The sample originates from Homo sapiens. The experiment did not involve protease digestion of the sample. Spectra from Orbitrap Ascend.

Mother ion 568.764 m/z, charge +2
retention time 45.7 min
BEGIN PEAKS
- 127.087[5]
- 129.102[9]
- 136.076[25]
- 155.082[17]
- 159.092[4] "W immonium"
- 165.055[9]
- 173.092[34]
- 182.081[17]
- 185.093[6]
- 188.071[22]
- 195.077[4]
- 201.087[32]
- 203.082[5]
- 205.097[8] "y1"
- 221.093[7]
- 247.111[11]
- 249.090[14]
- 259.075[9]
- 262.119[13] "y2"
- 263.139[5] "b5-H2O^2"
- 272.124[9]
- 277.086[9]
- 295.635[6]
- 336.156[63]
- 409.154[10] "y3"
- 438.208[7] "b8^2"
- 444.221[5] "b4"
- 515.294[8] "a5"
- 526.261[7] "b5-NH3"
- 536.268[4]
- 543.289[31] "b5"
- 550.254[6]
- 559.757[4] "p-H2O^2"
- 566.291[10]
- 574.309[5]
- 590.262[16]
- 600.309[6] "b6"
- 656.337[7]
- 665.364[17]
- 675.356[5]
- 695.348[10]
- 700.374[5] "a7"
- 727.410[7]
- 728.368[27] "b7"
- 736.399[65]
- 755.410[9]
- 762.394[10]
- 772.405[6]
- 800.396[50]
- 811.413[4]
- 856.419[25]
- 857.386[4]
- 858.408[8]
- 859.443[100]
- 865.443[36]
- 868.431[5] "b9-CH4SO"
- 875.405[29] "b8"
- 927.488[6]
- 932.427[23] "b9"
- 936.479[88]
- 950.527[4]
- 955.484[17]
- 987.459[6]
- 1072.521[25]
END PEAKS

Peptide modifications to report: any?
Yes. Modification entry: oxidation on M8.

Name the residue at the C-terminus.
Tryptophan (W)

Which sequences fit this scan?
{"RESAVGQM[Oxidation]GW": 0.99}
Likely also present: AEAEAVREVY [z=2] - y1 182.081, b2 201.087, b3 272.124, y4 566.291, y5 665.364, y6 736.399, b8 856.419, y7 865.443, y8 936.479, b9 955.484